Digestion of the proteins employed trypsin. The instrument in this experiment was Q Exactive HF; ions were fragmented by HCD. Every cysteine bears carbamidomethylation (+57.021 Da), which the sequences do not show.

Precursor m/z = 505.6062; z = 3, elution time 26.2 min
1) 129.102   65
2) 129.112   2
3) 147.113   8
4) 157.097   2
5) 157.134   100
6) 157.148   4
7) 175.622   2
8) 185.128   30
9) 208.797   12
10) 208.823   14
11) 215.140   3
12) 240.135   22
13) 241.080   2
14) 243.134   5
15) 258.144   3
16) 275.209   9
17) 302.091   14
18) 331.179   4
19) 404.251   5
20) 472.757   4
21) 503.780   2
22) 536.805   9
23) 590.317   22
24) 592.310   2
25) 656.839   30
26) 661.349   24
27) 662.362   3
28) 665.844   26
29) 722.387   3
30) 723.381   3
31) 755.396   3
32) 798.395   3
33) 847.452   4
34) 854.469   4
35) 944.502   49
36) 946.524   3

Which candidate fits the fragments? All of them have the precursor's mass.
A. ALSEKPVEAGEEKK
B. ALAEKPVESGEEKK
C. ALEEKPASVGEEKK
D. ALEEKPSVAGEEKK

Candidate D.

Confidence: secure
Matched peaks: 129.102 -> y1-H2O, 147.113 -> y1, 157.134 -> a2, 185.128 -> b2, 215.140 -> internal LE-CO, 243.134 -> internal LE, 258.144 -> y4-H2O^2, 275.209 -> y2, 331.179 -> y6^2, 404.251 -> y3, 472.757 -> y9^2, 536.805 -> y10^2, 590.317 -> y5, 656.839 -> y12-H2O^2, 661.349 -> y6, 665.844 -> y12^2, 722.387 -> y13^2, 755.396 -> b7, 847.452 -> y8, 854.469 -> b8, 944.502 -> y9